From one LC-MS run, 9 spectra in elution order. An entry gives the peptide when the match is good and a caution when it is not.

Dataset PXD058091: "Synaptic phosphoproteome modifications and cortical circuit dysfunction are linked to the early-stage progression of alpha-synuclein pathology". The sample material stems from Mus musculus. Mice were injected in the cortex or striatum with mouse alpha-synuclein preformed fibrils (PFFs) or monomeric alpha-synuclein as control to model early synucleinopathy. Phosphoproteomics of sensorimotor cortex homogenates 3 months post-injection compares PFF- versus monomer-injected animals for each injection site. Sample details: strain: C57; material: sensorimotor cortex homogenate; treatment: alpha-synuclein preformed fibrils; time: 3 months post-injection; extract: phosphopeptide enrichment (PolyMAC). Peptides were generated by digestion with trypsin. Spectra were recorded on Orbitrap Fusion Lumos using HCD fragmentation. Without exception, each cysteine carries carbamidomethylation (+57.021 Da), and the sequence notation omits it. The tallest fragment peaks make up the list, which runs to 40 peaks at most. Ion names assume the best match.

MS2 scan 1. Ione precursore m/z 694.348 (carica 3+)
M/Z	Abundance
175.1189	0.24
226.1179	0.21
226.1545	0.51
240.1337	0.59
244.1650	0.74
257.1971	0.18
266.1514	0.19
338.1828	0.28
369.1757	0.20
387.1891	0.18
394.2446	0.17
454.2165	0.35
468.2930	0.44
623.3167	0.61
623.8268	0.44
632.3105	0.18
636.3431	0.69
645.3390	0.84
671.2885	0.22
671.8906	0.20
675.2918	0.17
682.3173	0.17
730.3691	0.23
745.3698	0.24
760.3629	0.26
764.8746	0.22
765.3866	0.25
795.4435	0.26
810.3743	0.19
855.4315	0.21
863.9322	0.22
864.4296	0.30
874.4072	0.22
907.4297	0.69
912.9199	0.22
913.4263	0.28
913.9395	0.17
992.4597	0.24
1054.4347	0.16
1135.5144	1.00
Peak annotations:
ion	m/z
y1	175.1189
int. PQ	226.1179
int. KP	226.1545
b2	257.1971
y2	338.1828
y7²⁺	454.2165
y10²⁺	632.3105
y5	682.3173
y12²⁺	730.3691
y13-H3PO4²⁺	764.8746
y6	810.3743
y7	907.4297
y15²⁺	912.9199
y15²⁺ iso1	913.4263
y9	1135.5144
Likeliest peptide: KKPTS(+79.97)PVKPMPQNTEYR
Posterior probability: 0.95
Other possibilities: -
Elemental formula: C88H146N25O29PS
Theoretical neutral mass: 2080.0177 Da
Backbone bonds with an ion: 9 of 16
Protein match: Adenomatous polyposis coli protein (Apc, Q61315)
Observed mass: 2080.022 Da

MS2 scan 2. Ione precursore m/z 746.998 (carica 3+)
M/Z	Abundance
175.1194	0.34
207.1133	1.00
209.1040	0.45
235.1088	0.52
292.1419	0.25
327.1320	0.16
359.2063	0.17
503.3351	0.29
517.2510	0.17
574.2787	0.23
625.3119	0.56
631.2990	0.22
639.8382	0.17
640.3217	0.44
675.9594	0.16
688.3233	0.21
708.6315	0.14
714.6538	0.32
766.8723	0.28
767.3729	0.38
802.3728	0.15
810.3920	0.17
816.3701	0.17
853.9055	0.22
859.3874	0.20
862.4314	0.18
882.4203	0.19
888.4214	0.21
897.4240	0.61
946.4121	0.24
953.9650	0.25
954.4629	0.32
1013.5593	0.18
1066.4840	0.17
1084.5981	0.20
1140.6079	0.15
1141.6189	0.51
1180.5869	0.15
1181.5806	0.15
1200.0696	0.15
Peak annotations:
ion	m/z
y1	175.1194
a2	207.1133
b2	235.1088
y3	359.2063
y5	625.3119
y11-H2O²⁺	631.2990
y11²⁺	640.3217
b7-H2O	688.3233
y14-H3PO4²⁺	766.8723
y14-H3PO4²⁺ iso1	767.3729
y15-H3PO4²⁺	810.3920
y16-H3PO4²⁺	853.9055
y15²⁺	859.3874
y17-H3PO4²⁺	897.4240
y17²⁺	946.4121
y18-H3PO4²⁺	953.9650
y18-H3PO4²⁺ iso1	954.4629
Likeliest peptide: SFISSSPSS(+79.97)PSRAQDHESPR
Posterior probability: 0.60
Other possibilities: SFISSSPS(+79.97)SPSRAQDHESPR, 0.20; anything else, 0.20
Observed mass: 2237.972 Da

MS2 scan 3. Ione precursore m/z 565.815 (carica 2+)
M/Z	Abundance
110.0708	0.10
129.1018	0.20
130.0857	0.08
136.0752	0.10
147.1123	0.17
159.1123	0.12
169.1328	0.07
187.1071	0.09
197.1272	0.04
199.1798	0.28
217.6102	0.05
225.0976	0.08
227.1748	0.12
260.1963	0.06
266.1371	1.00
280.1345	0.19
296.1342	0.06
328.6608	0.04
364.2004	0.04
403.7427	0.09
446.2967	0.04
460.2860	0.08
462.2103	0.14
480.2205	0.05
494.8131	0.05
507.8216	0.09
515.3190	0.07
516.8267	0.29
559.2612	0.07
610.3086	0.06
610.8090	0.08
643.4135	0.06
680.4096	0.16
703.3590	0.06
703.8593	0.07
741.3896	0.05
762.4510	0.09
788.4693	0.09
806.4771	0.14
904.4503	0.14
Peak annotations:
ion	m/z
y1-H2O	129.1018
y1-NH3	130.0857
imm Y	136.0752
y1	147.1123
a2	199.1798
b2	227.1748
y7-H3PO4²⁺	403.7427
y8-H3PO4²⁺	460.2860
y5-H3PO4	515.3190
precursor-H3PO4²⁺	516.8267
y6-H3PO4	643.4135
y6	741.3896
y7-H3PO4	806.4771
y7	904.4503
Likeliest peptide: LLYKTS(+79.97)VVK
Posterior probability: 0.60
Other possibilities: LLYKT(+79.97)SVVK, 0.40
Protein match: Sphingomyelin phosphodiesterase 3 (Smpd3, Q9JJY3)
Observed mass: 1129.615 Da

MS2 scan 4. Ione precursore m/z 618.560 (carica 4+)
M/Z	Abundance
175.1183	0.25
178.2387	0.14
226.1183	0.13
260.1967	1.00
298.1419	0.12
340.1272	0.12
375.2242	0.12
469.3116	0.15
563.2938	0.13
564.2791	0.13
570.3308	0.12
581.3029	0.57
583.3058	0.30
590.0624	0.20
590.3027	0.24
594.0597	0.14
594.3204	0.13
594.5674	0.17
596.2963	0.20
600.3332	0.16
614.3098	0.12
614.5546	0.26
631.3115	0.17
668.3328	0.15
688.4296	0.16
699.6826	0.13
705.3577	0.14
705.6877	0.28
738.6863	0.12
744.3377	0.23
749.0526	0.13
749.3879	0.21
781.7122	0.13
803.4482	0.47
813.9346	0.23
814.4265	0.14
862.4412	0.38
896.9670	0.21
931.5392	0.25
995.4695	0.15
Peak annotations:
ion	m/z
y2	260.1967
int. DSH	340.1272
y3	375.2242
b5-H2O	563.2938
b5-NH3	564.2791
b5	581.3029
precursor-H3PO4⁴⁺	594.0597
precursor-NH3⁴⁺	614.3098
y6	688.4296
b19³⁺	699.6826
y19³⁺	705.6877
y21³⁺	781.7122
y7	803.4482
y15²⁺	813.9346
y17-H3PO4²⁺	896.9670
y8	931.5392
Likeliest peptide: KIDSHPS(+79.97)PSHSSTVKDSLIDLK
Posterior probability: 0.65
Other possibilities: KIDSHPSPS(+79.97)HSSTVKDSLIDLK, 0.05; KIDSHPSPSHSS(+79.97)TVKDSLIDLK, 0.05; KIDSHPSPSHS(+79.97)STVKDSLIDLK, 0.05; anything else, 0.20
Protein match: THO complex subunit 2 (Thoc2, B1AZI6)
Observed mass: 2470.211 Da

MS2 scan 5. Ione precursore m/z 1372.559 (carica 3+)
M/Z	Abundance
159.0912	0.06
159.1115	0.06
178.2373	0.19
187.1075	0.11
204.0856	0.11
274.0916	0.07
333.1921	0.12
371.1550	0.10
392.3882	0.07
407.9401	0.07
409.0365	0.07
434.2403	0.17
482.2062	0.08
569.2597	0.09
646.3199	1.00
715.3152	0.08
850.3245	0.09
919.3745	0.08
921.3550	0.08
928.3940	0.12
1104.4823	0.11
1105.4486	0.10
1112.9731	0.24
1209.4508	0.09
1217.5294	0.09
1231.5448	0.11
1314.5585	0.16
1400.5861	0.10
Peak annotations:
ion	m/z
imm W	159.0912
a2	159.1115
b2	187.1075
y2	333.1921
b4-H3PO4	371.1550
y3	434.2403
b6-H3PO4	569.2597
y5	646.3199
y16-NH3²⁺	919.3745
y20²⁺	1112.9731
y24²⁺	1314.5585
Likeliest peptide: SVS(+79.97)DPTSCTSSEAVSTSQPAMAACQHQHSSTGDPDTWK
Posterior probability: 0.15
Other possibilities: SVSDPTSCTSS(+79.97)EAVSTSQPAMAACQHQHSSTGDPDTWK, 0.10; SVSDPTSCTS(+79.97)SEAVSTSQPAMAACQHQHSSTGDPDTWK, 0.10; SVSDPTS(+79.97)CTSSEAVSTSQPAMAACQHQHSSTGDPDTWK, 0.10; anything else, 0.55
Observed mass: 4114.655 Da

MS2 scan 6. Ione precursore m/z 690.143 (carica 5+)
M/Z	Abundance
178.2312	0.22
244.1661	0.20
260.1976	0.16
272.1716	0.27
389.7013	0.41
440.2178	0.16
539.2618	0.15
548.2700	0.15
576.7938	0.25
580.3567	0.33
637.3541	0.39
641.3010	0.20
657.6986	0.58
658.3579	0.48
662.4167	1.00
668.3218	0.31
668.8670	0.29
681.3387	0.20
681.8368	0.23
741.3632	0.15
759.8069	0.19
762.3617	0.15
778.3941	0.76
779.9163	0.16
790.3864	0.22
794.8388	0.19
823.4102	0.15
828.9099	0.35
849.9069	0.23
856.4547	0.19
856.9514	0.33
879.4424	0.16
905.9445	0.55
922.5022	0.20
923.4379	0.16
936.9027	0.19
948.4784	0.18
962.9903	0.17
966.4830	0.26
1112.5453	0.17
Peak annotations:
ion	m/z
y2	272.1716
y8²⁺	389.7013
y11-NH3²⁺	539.2618
b5-H3PO4	580.3567
y7	681.3387
y16²⁺	762.3617
y8	778.3941
b14-H3PO4²⁺	779.9163
b14²⁺	828.9099
b16-H3PO4²⁺	856.9514
y9	879.4424
b16²⁺	905.9445
y10	966.4830
Likeliest peptide: LLRQS(+79.97)PPLAGREEEPGLGDSGIQSTPGSGHAPR
Posterior probability: 0.90
Other possibilities: -
Elemental formula: C142H233N46O52P
Theoretical neutral mass: 3445.6740 Da
Backbone bonds with an ion: 8 of 32
Protein match: Palmitoyltransferase ZDHHC5 (Zdhhc5, Q8VDZ4)
Observed mass: 3445.679 Da

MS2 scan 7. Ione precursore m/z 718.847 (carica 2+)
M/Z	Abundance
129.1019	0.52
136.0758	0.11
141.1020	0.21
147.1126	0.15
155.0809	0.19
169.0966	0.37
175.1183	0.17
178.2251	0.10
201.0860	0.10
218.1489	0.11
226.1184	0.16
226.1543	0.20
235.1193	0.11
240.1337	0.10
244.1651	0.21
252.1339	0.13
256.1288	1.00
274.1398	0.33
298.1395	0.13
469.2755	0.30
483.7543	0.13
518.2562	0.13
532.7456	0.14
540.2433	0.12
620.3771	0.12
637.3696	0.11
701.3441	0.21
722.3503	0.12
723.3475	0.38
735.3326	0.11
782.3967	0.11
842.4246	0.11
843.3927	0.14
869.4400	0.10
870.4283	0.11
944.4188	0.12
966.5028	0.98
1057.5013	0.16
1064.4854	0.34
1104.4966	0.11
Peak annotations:
ion	m/z
y1-H2O	129.1019
int. AP-CO	141.1020
y1	147.1126
int. PG	155.0809
int. AP	169.0966
int. PGA	226.1184
y2-H2O	226.1543
y2	244.1651
b3-H2O	256.1288
b3	274.1398
y5	469.2755
y10-H3PO4²⁺	483.7543
y10²⁺	532.7456
y7-H3PO4	637.3696
y10-H3PO4	966.5028
y10	1064.4854
Likeliest peptide: SSVVPTMVS(+79.97)PGAPK
Posterior probability: 0.98
Other possibilities: -
Elemental formula: C59H102N15O22PS
Theoretical neutral mass: 1435.6782 Da
Backbone bonds with an ion: 5 of 13
Protein match: A-kinase anchor protein 6 (Akap6, Q2VEB4)
Observed mass: 1435.679 Da

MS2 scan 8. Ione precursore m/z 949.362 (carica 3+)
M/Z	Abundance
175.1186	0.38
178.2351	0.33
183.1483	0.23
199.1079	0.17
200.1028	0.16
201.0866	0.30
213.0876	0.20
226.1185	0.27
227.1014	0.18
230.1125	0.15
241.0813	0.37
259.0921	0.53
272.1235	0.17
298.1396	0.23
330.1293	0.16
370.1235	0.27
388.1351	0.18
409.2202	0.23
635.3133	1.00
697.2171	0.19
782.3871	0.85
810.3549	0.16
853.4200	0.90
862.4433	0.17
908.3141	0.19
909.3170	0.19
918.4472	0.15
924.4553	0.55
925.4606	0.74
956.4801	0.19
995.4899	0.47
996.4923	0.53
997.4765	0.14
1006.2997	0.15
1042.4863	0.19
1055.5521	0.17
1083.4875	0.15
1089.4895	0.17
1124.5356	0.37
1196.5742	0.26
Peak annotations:
ion	m/z
y1	175.1186
int. PE-CO	199.1079
b2	200.1028
int. AE	201.0866
int. PE	227.1014
int. EE-H2O	241.0813
int. EE	259.0921
int. AAE	272.1235
int. PEA	298.1396
int. AEE	330.1293
int. EEE-H2O	370.1235
int. EEE	388.1351
y3	409.2202
y5	635.3133
b6	697.2171
y6	782.3871
y7	853.4200
b9-H3PO4	908.3141
b9-H3PO4 iso1	909.3170
y8	924.4553
y9	995.4899
y9 iso1	996.4923
b9	1006.2997
y10	1124.5356
Likeliest peptide: AQNS(+79.97)TDS(+79.97)AAEEEEEAEAAAFPEAYR
Posterior probability: 0.50
Other possibilities: AQNST(+79.97)DS(+79.97)AAEEEEEAEAAAFPEAYR, 0.25; AQNS(+79.97)T(+79.97)DSAAEEEEEAEAAAFPEAYR, 0.15
Protein match: Brain-enriched guanylate kinase-associated protein (Begain, Q68EF6)
Observed mass: 2845.064 Da

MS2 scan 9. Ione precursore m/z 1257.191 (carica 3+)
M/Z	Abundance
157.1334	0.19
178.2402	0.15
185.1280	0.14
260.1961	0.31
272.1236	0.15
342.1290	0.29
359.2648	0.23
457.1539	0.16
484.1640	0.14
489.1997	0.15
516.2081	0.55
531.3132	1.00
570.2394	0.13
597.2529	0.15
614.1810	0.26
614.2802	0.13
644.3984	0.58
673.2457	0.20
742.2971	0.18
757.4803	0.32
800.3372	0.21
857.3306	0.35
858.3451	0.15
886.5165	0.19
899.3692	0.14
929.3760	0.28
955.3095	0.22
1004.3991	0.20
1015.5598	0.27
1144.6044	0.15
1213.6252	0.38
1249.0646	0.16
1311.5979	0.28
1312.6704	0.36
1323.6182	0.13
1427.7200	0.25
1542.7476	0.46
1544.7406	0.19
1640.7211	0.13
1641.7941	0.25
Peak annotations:
ion	m/z
a2	157.1334
b2	185.1280
y2	260.1961
int. GDV	272.1236
int. DEP	342.1290
y3	359.2648
int. DPED	457.1539
int. PEDF	489.1997
y5	531.3132
b6-NH3	597.2529
int. PSFS(+79.97)D	614.1810
b6	614.2802
y6	644.3984
y7	757.4803
b8	800.3372
y8	886.5165
b9	929.3760
y9	1015.5598
y10	1144.6044
y11-H3PO4	1213.6252
y11	1311.5979
y13-H3PO4	1427.7200
y14-H3PO4	1542.7476
y14	1640.7211
y15-H3PO4	1641.7941
Likeliest peptide: ALENGEADEPSFS(+79.97)DPEDFVDDVS(+79.97)EEELLGDVLK
Posterior probability: 0.50
Other possibilities: ALENGEADEPS(+79.97)FSDPEDFVDDVS(+79.97)EEELLGDVLK, 0.45
Protein match: Eukaryotic translation initiation factor 3 subunit B (Eif3b, Q8JZQ9)
Observed mass: 3768.551 Da